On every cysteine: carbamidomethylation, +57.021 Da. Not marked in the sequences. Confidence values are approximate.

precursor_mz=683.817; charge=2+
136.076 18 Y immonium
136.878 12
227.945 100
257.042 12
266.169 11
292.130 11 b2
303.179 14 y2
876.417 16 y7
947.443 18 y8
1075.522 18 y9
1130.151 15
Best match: YQQATVEEDQR
Assignment confidence: 0.90
Modified residues: none
Monoisotopic mass: 1365.6161 Da
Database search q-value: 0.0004
Order taken from the database: Y1-Q2, T5-D9, Q10-R11

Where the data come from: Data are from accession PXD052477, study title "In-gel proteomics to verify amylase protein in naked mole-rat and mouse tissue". The study's record names Mus musculus and Heterocephalus glaber. Recorded for this sample: extract: in-gel tryptic digest. Proteins were proteolysed with trypsin. The measurements used Orbitrap Exploris 480 as the mass spectrometer and HCD for fragmentation.